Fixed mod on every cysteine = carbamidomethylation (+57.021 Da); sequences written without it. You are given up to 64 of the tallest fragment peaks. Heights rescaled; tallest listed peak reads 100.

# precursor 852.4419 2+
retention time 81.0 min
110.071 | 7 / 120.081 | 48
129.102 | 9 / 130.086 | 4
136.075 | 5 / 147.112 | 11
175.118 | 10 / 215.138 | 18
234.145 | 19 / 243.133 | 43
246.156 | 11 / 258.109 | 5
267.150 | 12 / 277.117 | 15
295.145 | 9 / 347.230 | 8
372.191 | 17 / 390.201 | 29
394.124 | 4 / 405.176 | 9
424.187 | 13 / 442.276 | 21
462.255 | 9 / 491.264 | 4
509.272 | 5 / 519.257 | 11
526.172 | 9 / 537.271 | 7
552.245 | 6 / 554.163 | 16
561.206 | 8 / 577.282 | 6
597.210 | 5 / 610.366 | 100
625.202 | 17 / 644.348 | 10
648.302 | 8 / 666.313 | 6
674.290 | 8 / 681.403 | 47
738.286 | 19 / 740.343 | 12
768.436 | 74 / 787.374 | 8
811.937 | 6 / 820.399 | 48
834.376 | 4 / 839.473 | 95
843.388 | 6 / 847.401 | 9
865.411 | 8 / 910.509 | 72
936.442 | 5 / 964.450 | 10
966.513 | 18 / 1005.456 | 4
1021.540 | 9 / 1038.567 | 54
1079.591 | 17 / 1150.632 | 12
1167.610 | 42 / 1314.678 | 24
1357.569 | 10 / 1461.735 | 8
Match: ELFFEQAASAPAPVAR
ID confidence: 99%
Mods: none
Elemental formula: C78H118N20O23
Share of listed intensity explained: 72%
Bonds covered: 12 of 15
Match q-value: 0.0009
Species: Marchantia polymorpha
Annotation:
ion	m/z
Imm-F	120.081
y1	175.118
a2	215.138
b2	243.133
y2	246.156
int. EQ	258.109
int. FF-CO	267.150
int. FE	277.117
int. FF	295.145
b3-H2O	372.191
b3	390.201
int. FEQ	405.176
int. FFE	424.187
y4	442.276
a4	509.272
b4-H2O	519.257
b4	537.271
int. FFEQ	552.245
y6	610.366
b5-H2O	648.302
b5	666.313
y7	681.403
y8	768.436
y9	839.473
b7-H2O	847.401
b7	865.411
y10	910.509
b8	936.442
y11-NH3	1021.540
y11	1038.567
y12	1167.610
y13	1314.678
y14	1461.735

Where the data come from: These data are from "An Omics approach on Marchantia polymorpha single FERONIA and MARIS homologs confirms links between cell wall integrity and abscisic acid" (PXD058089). This sample is of Marchantia polymorpha origin. Recorded for this sample: run type: fraction series; material: thallus with rhizoids; pooled conditions: Tak-1, Tak-2, Mpfer-1, Mpmri-1; extract: strong cation exchange fractionation; fraction: SCX fraction 6. Enzyme used for proteolysis: trypsin. Spectra were recorded on Q Exactive Plus using HCD fragmentation.